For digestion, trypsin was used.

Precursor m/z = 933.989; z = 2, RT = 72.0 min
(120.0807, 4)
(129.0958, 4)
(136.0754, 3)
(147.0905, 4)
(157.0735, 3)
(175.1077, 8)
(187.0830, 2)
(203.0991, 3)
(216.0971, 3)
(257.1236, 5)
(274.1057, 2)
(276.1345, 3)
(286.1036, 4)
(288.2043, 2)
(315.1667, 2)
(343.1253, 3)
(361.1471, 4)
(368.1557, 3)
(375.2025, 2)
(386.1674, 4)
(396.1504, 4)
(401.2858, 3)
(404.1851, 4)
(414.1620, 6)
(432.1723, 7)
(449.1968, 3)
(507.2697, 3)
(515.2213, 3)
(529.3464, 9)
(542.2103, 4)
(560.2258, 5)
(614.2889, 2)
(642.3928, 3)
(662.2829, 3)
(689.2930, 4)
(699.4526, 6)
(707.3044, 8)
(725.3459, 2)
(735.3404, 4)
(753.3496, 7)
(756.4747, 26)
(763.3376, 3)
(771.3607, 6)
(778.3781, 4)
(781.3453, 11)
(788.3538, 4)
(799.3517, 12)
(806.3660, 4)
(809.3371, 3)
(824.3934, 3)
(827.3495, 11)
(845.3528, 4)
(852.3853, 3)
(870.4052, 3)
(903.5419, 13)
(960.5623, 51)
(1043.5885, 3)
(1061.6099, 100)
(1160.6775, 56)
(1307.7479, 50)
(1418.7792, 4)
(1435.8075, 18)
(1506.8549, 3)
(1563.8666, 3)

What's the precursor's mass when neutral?
Result 1865.963 Da; calc: (m/z − 1.00728) × 2.

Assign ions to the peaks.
[(288.2043, "y2"), (401.2858, "y3"), (529.3464, "y5"), (699.4526, "y7"), (756.4747, "y8"), (903.5419, "y9"), (960.5623, "y10"), (1061.6099, "y11"), (1160.6775, "y12"), (1307.7479, "y13"), (1435.8075, "y14"), (1506.8549, "y15"), (1563.8666, "y16"), (432.1723, "b5"), (560.2258, "b6"), (707.3044, "b7"), (806.3660, "b8"), (1418.7792, "y14-NH3"), (286.1036, "b3-H2O"), (343.1253, "b4-H2O"), (414.1620, "b5-H2O"), (689.2930, "b7-H2O"), (788.3538, "b8-H2O"), (778.3781, "a8"), (257.1236, "int. GAQ"), (274.1057, "int. SEG"), (276.1345, "int. QF"), (375.2025, "int. QFV"), (386.1674, "int. EGAQ"), (120.0807, "immonium F")]

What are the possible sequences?
SSEGAQFVTGFGGIGALLR (prob. 99%)